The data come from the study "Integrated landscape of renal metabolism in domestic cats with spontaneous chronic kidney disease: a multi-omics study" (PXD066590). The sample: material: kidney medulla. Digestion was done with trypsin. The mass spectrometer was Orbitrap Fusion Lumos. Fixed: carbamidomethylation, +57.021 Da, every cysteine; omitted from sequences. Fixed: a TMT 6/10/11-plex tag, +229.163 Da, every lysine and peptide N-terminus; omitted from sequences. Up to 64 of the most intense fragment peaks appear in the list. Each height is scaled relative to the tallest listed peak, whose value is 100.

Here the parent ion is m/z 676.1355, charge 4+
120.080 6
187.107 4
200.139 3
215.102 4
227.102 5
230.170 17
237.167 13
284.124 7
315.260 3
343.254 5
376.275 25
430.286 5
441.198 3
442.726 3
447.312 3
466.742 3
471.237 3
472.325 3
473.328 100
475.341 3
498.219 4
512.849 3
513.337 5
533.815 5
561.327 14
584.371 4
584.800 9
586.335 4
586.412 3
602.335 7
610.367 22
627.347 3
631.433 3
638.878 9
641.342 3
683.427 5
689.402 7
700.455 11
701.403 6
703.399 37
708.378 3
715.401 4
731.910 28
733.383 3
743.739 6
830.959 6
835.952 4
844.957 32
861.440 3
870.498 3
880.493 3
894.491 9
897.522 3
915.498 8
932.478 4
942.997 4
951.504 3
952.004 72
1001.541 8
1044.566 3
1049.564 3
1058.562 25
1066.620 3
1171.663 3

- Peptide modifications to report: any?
  No, nothing to report.

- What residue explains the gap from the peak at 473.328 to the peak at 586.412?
  The gap amounts to 113.084; the matching residue is leucine or isoleucine (L/I) at residue mass 113.084.

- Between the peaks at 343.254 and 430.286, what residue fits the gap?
  Taking the difference yields 87.032, in agreement with serine (S), residue mass 87.032.

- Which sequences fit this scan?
  ISMPGFKGEGPEVDVNLPK (almost certain)

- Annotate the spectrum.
  120.080 imm F; 187.107 internal VD-CO; 215.102 internal VD; 227.102 internal PE; 230.170 intact tag; 237.167 y2++; 284.124 internal EGP; 315.260 a1; 343.254 b1; 376.275 y1; 430.286 b2; 441.198 internal PEVD; 473.328 y2; 561.327 b3; 586.412 y3; 610.367 b7++; 638.878 b8++; 683.427 y4-NH3; 700.455 y4; 703.399 b9++; 715.401 b5; 731.910 b10++; 835.952 b12-H2O++; 844.957 b12++; 894.491 b13++; 897.522 y6-NH3; 942.997 b14-H2O++; 952.004 b14++; 1001.541 b15++; 1049.564 b16-H2O++; 1058.562 b16++

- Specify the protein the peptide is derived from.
  AHNAK nucleoprotein (AHNAK, A0ABI8ARF9), residues 1311 to 1329.

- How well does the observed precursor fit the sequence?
  We calculate m/z 676.1355, so the error is 0.0 ppm.